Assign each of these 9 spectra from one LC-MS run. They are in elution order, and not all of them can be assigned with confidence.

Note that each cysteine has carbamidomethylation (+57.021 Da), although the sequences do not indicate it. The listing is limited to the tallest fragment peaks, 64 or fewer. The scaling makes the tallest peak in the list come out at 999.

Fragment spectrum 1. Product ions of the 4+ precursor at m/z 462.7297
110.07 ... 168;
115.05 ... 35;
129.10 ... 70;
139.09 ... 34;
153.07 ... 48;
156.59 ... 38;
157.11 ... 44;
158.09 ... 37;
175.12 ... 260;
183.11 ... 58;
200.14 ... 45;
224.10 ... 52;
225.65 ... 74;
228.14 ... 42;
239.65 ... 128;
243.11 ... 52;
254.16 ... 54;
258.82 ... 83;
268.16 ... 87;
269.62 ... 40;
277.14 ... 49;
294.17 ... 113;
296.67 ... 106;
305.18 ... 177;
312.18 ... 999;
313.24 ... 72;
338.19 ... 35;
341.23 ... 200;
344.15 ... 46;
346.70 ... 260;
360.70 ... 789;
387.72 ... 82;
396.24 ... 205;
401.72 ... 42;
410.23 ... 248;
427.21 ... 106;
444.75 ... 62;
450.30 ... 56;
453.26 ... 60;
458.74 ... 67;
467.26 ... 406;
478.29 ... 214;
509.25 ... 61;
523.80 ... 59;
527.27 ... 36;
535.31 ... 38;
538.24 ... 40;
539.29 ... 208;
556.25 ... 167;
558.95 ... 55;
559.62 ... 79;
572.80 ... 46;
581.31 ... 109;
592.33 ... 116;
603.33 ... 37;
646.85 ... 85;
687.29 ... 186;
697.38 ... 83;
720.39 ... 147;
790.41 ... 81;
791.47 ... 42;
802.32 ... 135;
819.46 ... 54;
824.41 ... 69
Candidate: RLAHGGQVNLDMEDHR (prob. 99%)
Peak assignments:
  110.07 immonium H
  115.05 internal-GG
  156.59 y2^2
  157.11 y1-H2O
  158.09 y1-NH3
  175.12 y1
  200.14 internal-QV-CO
  228.14 internal-QV
  239.65 b4^2
  243.11 internal-GGQ
  268.16 b5^2
  269.62 y4-H2O^2
  294.17 y2-H2O
  296.67 b6^2
  312.18 y2
  313.24 a3
  341.23 b3
  344.15 y5^2
  360.70 b7^2
  401.72 b8-NH3^2
  410.23 b8^2
  427.21 y3
  450.30 a4
  458.74 b9-NH3^2
  467.26 b9^2
  478.29 b4
  523.80 b10^2
  535.31 b5
  538.24 y4-H2O
  556.25 y4
  572.80 b11-NH3^2
  581.31 b11^2
  592.33 b6
  687.29 y5
  720.39 b7
  791.47 a8
  802.32 y6
  819.46 b8

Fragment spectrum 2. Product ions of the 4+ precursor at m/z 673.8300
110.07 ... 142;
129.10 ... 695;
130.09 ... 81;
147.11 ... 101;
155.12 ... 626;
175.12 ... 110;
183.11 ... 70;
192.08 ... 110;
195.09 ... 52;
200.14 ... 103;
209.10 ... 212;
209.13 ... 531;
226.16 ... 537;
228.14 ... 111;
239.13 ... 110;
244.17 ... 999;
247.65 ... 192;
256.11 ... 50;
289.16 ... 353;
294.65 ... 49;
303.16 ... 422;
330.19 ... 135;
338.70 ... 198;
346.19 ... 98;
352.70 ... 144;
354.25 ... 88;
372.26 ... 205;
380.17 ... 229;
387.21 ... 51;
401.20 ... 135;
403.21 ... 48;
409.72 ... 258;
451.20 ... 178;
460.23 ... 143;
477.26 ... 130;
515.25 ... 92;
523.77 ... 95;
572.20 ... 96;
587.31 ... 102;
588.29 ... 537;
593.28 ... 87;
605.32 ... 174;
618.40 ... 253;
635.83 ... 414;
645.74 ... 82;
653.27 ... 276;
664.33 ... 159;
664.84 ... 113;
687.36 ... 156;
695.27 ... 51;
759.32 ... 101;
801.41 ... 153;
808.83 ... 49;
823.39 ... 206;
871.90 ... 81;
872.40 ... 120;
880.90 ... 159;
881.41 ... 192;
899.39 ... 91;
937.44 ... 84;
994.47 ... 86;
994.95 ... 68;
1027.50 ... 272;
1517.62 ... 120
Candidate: [Acetyl]-LAHGGQVNLDMEDHRDEDFVKPK (prob. 90%)
Peak assignments:
  110.07 immonium H
  129.10 y1-H2O
  130.09 y1-NH3
  147.11 y1
  209.13 b2-H2O
  226.16 y2-H2O
  244.17 y2
  294.65 b6-H2O^2
  346.19 b3-H2O
  354.25 y3-H2O
  372.26 y3
  380.17 internal-HGGQ
  401.20 b8-H2O^2
  403.21 b4-H2O
  460.23 b5-H2O
  588.29 b6-H2O
  618.40 y5
  635.83 y10^2
  687.36 b7-H2O
  801.41 b8-H2O
  823.39 y13^2
  871.90 y14-H2O^2
  872.40 y14-NH3^2
  880.90 y14^2
  881.41 y14^2+i
  937.44 y15^2
  994.47 y16^2

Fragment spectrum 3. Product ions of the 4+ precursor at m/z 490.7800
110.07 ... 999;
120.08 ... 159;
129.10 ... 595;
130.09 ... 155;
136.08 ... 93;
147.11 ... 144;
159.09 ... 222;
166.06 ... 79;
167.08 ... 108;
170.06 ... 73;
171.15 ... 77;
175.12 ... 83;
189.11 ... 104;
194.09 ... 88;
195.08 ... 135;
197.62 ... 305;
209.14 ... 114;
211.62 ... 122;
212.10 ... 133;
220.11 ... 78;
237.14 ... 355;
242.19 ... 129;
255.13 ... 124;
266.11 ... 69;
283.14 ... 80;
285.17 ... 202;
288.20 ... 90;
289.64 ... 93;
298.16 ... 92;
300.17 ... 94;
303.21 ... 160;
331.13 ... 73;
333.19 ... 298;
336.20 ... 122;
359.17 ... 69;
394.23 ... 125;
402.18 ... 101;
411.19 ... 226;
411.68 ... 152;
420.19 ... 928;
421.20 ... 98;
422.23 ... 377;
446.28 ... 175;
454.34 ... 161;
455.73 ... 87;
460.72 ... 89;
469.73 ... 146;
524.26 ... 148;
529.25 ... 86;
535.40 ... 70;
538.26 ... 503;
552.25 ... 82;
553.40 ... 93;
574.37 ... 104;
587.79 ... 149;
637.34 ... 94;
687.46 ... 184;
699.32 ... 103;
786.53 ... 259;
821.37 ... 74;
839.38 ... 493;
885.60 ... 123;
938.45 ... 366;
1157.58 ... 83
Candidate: RQHSSQDVHVVLKLWK (prob. 99%)
Peak assignments:
  110.07 immonium H
  129.10 y1-H2O
  130.09 y1-NH3
  147.11 y1
  159.09 immonium W
  209.14 internal-VH-CO
  211.62 b3^2
  237.14 internal-VH
  242.19 internal-LK
  255.13 b4^2
  285.17 b2
  289.64 b5-H2O^2
  300.17 internal-LW
  331.13 internal-SQD
  333.19 y2
  336.20 internal-VHV
  359.17 b9^3
  394.23 a3
  411.19 b7-H2O^2
  411.68 b7-NH3^2
  420.19 b7^2
  422.23 b3
  446.28 y3
  454.34 internal-VLKL
  460.72 b8-H2O^2
  469.73 b8^2
  529.25 b9-H2O^2
  538.26 b9^2
  574.37 y4
  587.79 b10^2
  687.46 y5
  786.53 y6
  821.37 b7-H2O
  839.38 b7
  885.60 y7
  938.45 b8

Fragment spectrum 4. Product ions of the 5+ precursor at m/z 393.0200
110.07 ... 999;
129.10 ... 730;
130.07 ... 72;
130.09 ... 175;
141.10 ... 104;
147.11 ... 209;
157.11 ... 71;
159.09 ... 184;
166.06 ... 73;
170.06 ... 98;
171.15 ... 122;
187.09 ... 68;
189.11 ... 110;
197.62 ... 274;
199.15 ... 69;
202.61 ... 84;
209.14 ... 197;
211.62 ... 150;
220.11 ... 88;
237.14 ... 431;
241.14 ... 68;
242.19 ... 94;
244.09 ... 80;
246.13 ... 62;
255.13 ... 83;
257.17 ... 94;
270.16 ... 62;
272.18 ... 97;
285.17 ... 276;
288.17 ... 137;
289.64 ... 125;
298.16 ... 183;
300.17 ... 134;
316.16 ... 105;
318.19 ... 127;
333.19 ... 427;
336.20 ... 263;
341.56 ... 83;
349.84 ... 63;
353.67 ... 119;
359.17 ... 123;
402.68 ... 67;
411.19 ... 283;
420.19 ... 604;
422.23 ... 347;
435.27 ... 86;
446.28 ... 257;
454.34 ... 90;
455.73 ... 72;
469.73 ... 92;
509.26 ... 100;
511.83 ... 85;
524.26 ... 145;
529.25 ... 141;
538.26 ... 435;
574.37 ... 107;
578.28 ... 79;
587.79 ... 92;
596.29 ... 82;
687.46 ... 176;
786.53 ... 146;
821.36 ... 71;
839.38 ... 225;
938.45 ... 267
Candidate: RQHSSQDVHVVLKLWK via the M+1 peak (prob. 90%)
Peak assignments:
  110.07 immonium H
  129.10 y1-H2O
  130.09 y1-NH3
  147.11 y1
  159.09 immonium W
  171.15 internal-VV-CO
  199.15 internal-VV
  202.61 b3-H2O^2
  209.14 internal-VH-CO
  211.62 b3^2
  237.14 internal-VH
  242.19 internal-LK
  244.09 internal-QD
  246.13 b4-H2O^2
  255.13 b4^2
  257.17 a2
  272.18 internal-LW-CO
  285.17 b2
  289.64 b5-H2O^2
  300.17 internal-LW
  316.16 y2-NH3
  333.19 y2
  336.20 internal-VHV
  341.56 y8^3
  353.67 b6-H2O^2
  359.17 b9^3
  411.19 b7-H2O^2
  420.19 b7^2
  422.23 b3
  435.27 internal-VHVV
  446.28 y3
  454.34 internal-VLKL
  469.73 b8^2
  509.26 b4
  511.83 y8^2
  529.25 b9-H2O^2
  538.26 b9^2
  574.37 y4
  578.28 b5-H2O
  587.79 b10^2
  596.29 b5
  687.46 y5
  786.53 y6
  821.36 b7-H2O
  839.38 b7
  938.45 b8

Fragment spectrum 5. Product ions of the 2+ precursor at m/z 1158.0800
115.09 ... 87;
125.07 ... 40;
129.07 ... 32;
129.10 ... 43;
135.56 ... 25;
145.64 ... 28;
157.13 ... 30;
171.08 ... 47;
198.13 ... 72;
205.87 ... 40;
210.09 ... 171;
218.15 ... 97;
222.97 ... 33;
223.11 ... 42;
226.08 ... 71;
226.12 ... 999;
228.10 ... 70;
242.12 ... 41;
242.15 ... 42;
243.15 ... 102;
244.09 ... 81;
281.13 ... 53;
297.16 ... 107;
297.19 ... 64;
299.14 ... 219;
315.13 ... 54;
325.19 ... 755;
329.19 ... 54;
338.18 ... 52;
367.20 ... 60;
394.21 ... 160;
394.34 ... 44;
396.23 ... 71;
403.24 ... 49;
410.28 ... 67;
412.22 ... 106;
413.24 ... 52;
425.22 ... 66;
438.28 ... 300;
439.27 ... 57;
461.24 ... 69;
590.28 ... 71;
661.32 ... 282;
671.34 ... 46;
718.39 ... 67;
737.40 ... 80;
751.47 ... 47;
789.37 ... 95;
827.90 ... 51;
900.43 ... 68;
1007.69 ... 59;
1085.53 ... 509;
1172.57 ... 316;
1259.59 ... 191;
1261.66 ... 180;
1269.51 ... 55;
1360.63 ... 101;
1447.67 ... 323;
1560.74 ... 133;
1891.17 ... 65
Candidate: LGSTAPQVLSTSSPAQQAENEAK via the M+1 peak (prob. 85%) or LGSTAPQ[Deamidated]VLSTSSPAQQAENEAK (prob. 5%)
The extra dalton could be deamidation or an isotope peak.
Peak assignments, taking the likeliest candidate:
  129.10 y1-H2O
  218.15 y2
  315.13 internal-AEN
  325.19 internal-PQV
  329.19 y3-H2O
  396.23 internal-APQV
  412.22 b5-H2O
  425.22 internal-PAQQ
  461.24 y4
  590.28 y5
  661.32 y6
  789.37 y7
  1085.53 y10
  1172.57 y11
  1259.59 y12
  1360.63 y13
  1447.67 y14
  1560.74 y15

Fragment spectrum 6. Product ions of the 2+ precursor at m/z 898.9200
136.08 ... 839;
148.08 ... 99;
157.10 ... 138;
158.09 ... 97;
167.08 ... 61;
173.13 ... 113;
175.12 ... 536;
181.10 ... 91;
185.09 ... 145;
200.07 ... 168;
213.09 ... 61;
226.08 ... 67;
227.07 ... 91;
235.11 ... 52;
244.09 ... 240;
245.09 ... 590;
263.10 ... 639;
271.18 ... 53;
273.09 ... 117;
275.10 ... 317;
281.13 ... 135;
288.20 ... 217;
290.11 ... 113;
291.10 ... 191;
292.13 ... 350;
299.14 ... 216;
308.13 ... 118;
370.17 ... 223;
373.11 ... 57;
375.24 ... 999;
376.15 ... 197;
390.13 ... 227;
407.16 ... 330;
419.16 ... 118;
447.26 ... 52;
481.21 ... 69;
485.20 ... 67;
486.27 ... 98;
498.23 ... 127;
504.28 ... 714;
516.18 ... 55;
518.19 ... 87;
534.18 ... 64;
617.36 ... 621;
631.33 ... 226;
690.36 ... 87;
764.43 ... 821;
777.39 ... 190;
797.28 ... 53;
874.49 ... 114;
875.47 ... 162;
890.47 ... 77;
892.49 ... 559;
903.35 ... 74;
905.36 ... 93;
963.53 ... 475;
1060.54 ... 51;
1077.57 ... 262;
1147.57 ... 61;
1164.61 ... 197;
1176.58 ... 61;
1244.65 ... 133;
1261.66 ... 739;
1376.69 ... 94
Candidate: [Acetyl]-SYQDPSNAQFLESIR (prob. 90%)
Peak assignments:
  136.08 immonium Y
  157.10 internal-PS-CO
  158.09 y1-NH3
  167.08 internal-PS-H2O
  175.12 y1
  185.09 internal-PS
  213.09 internal-DP
  244.09 internal-QD
  271.18 y2-NH3
  275.10 b2-H2O
  281.13 internal-PSN-H2O
  288.20 y2
  292.13 internal-YQ
  299.14 internal-PSN
  370.17 internal-PSNA
  375.24 y3
  407.16 internal-YQD
  486.27 y4-H2O
  498.23 internal-PSNAQ
  504.28 y4
  518.19 b4-H2O
  617.36 y5
  631.33 y11^2
  764.43 y6
  874.49 y7-H2O
  892.49 y7
  905.36 b8
  963.53 y8
  1060.54 y9-NH3
  1077.57 y9
  1147.57 y10-NH3
  1164.61 y10
  1261.66 y11
  1376.69 y12

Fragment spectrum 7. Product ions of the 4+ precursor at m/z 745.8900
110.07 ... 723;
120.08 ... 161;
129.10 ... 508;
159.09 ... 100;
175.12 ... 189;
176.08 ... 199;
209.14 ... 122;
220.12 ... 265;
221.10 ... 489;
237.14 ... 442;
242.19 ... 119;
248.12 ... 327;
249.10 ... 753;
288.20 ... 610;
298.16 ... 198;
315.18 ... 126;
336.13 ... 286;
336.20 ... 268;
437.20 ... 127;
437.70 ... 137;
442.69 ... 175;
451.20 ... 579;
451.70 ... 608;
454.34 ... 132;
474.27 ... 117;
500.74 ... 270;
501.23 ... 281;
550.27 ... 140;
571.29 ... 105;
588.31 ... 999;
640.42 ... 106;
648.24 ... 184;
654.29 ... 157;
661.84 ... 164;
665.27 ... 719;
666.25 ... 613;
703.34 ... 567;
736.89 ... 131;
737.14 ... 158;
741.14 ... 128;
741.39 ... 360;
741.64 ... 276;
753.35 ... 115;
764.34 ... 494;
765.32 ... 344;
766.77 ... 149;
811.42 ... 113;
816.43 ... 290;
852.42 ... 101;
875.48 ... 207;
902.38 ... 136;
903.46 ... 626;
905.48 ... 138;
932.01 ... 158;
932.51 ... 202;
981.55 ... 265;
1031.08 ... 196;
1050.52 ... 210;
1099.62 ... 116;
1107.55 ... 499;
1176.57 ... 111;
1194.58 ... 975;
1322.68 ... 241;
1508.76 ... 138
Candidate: QHSSQDVHVVLKLWKSGFSLDNGELR via the M+1 peak (prob. 45%) or QHSSQ[Deamidated]DVHVVLKLWKSGFSLDNGELR (prob. 25%) or Q[Deamidated]HSSQDVHVVLKLWKSGFSLDNGELR (prob. 20%)
Peak assignments, taking the likeliest candidate:
  110.07 immonium H
  120.08 immonium F
  159.09 immonium W
  175.12 y1
  209.14 internal-VH-CO
  237.14 internal-VH
  242.19 internal-LK
  248.12 b2-H2O
  249.10 b2-NH3
  288.20 y2
  315.18 internal-WK
  336.13 b3-NH3
  336.20 internal-VHV
  451.20 b8-H2O^2
  451.70 b8-NH3^2
  454.34 internal-VLKL
  474.27 y4
  500.74 b9-H2O^2
  501.23 b9-NH3^2
  550.27 b10-H2O^2
  571.29 y5-NH3
  588.31 y5
  661.84 y12^2
  665.27 b6-H2O
  666.25 b6-NH3
  703.34 y6
  741.14 precursor-H2O^4
  741.39 precursor-NH3^4
  741.64 precursor-NH3^4+i
  764.34 b7-H2O
  765.32 b7-NH3
  811.42 y14^2
  816.43 y7
  875.48 y15^2
  902.38 b8-NH3
  903.46 y8
  905.48 y24^3
  932.01 y16^2
  932.51 y16^2+i
  981.55 y17^2
  1031.08 y18^2
  1050.52 y9
  1099.62 y19^2
  1107.55 y10
  1176.57 y11-H2O
  1194.58 y11
  1322.68 y12
  1508.76 y13

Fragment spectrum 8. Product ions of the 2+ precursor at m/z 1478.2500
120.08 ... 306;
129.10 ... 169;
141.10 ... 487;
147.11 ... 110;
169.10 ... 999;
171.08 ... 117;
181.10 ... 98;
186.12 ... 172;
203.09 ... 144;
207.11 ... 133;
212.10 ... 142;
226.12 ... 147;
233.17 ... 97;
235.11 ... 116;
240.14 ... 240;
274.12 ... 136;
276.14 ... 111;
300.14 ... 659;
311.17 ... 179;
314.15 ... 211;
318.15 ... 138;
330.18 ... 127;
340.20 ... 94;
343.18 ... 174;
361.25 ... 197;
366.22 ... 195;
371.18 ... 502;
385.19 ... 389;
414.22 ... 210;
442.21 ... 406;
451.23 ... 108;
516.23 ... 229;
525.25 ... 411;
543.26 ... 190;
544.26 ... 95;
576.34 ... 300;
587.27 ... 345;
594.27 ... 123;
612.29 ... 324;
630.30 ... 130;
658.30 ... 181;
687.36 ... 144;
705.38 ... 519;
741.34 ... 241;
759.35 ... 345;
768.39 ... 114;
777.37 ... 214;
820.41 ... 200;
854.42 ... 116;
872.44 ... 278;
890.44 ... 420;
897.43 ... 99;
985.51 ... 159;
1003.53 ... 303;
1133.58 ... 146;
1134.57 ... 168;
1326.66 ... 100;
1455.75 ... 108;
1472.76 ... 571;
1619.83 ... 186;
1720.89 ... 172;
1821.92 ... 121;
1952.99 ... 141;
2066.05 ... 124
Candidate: PAMAATSFILMTTFPNKELADESQTLK (prob. 99%)
Peak assignments:
  120.08 immonium F
  129.10 y1-H2O
  141.10 a2
  147.11 y1
  169.10 b2
  203.09 internal-AM
  207.11 internal-SF-CO
  212.10 internal-PN
  235.11 internal-SF
  274.12 internal-AMA
  300.14 b3
  340.20 internal-PNK
  343.18 a4
  361.25 y3
  371.18 b4
  414.22 a5
  442.21 b5
  525.25 b6-H2O
  543.26 b6
  576.34 y5
  612.29 b7-H2O
  630.30 b7
  687.36 y6-H2O
  705.38 y6
  759.35 b8-H2O
  777.37 b8
  820.41 y7
  872.44 b9-H2O
  890.44 b9
  985.51 b10-H2O
  1003.53 b10
  1133.58 y10
  1134.57 b11
  1455.75 y13-NH3
  1472.76 y13
  1619.83 y14
  1720.89 y15
  1821.92 y16
  1952.99 y17
  2066.05 y18

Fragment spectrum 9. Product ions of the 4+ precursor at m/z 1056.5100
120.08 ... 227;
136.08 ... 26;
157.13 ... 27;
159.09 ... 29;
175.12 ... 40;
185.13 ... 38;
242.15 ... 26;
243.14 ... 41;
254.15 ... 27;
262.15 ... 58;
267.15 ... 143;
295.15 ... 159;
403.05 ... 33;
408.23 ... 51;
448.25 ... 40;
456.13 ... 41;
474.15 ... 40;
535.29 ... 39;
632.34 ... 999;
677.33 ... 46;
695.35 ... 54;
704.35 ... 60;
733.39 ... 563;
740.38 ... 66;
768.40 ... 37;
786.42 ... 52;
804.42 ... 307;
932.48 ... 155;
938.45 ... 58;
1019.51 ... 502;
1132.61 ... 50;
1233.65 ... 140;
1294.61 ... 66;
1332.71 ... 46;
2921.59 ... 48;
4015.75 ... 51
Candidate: FFLESAGWDLQIALASFYEDGGDEDIVTISQATPSSVSR via the M+1 peak (prob. 90%)
Peak assignments:
  120.08 immonium F
  136.08 immonium Y
  157.13 internal-IA-CO
  159.09 immonium W
  175.12 y1
  185.13 internal-IA
  242.15 internal-LQ
  243.14 internal-LE
  262.15 y2
  267.15 a2
  295.15 b2
  408.23 b3
  448.25 y4
  535.29 y5
  632.34 y6
  677.33 b6-H2O
  695.35 b6
  733.39 y7
  804.42 y8
  932.48 y9
  938.45 b8
  1019.51 y10
  1132.61 y11
  1233.65 y12
  1294.61 b11
  1332.71 y13

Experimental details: organism=Homo sapiens. Peptides were generated by digestion with trypsin. The fragmentation method was HCD.